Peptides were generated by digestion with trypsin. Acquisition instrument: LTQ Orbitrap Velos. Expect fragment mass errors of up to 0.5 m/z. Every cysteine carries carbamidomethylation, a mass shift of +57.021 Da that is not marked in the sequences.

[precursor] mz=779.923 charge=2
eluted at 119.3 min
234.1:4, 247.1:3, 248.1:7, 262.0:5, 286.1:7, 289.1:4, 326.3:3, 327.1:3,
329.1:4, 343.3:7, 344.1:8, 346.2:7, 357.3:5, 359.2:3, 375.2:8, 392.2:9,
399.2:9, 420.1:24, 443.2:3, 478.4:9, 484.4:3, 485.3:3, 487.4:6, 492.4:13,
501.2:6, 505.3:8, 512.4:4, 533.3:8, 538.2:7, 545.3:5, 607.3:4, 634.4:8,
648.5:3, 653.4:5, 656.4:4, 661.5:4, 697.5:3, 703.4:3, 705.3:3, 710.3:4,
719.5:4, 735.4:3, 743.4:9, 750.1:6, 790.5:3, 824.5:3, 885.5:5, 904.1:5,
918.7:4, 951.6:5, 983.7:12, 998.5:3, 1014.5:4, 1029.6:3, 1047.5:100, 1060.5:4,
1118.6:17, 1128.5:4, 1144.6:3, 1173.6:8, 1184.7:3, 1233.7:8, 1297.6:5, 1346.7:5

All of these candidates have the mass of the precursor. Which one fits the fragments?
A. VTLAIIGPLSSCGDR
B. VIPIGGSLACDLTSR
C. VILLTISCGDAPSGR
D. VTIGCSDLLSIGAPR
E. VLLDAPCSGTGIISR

E, i.e. VLLDAPCSGTGIISR. The matched b and y ions number 0 for A, 3 for B, 5 for C, 2 for D and 14 for E.

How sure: 99%
Identified fragments: 262.0 = y_2+, 326.3 = b_3+, 357.3 = y_3-H2O+, 375.2 = y_3+, 484.4 = a_5+, 512.4 = b_5+, 545.3 = y_5+, 703.4 = y_7+, 790.5 = y_8+, 885.5 = a_9+, 1014.5 = b_10+, 1029.6 = y_10-H2O+, 1047.5 = y_10+, 1118.6 = y_11+, 1184.7 = b_12+, 1233.7 = y_12+, 1297.6 = b_13+, 1346.7 = y_13+